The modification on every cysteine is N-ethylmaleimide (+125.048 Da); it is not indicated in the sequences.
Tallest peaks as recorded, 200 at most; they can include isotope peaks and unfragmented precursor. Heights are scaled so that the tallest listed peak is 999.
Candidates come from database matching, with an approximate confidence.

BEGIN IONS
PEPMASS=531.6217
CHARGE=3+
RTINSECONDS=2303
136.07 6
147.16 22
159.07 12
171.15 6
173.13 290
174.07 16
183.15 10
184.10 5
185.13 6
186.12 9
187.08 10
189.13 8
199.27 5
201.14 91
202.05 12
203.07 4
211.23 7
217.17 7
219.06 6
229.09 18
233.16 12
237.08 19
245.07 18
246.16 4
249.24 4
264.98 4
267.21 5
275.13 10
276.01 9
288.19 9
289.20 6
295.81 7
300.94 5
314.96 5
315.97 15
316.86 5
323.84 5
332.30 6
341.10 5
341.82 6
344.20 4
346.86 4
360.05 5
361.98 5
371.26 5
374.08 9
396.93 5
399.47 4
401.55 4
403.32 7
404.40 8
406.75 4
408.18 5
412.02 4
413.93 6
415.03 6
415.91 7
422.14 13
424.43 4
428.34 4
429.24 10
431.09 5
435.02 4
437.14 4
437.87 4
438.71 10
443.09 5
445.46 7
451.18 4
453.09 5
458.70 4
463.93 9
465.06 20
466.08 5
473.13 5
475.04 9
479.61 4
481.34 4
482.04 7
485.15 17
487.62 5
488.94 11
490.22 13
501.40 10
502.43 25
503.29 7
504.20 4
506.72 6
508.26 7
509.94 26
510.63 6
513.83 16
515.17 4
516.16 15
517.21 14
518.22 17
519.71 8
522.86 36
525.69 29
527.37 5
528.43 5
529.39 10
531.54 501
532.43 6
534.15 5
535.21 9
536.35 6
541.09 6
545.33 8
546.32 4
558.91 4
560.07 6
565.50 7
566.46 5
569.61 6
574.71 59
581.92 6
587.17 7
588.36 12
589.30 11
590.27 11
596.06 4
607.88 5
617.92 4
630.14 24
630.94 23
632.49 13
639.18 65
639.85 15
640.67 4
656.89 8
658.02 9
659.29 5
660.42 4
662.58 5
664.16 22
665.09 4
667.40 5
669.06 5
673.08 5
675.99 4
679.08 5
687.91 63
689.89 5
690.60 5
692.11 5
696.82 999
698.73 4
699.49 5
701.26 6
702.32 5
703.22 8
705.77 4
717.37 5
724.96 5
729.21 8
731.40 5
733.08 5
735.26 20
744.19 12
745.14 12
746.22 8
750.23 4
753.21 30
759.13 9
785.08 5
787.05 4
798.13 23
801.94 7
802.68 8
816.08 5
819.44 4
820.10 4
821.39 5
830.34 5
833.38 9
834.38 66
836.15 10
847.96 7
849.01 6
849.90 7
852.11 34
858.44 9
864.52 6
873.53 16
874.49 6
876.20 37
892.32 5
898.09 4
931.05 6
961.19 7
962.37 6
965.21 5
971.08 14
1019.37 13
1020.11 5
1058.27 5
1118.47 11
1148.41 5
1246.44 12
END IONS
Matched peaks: 147.16 y1, 173.13 a2, 201.14 b2, 525.69 precursor-H2O+++, 574.71 y10++, 630.14 y11-H2O++, 639.18 y11++, 664.16 y5, 665.09 y5 iso1, 687.91 y12-H2O++, 696.82 y12++, 735.26 y6, 753.21 y13++, 834.38 y7
ID: SIDEEGKVAEIFKK - 99%
Modifications: none
Formula: C71H117N17O24
Explained intensity: 47%
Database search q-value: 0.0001

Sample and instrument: Protease used: trypsin. How were the spectra acquired? On Orbitrap Fusion Lumos, using HCD. The fragment scans are low resolution (about ±0.5 m/z).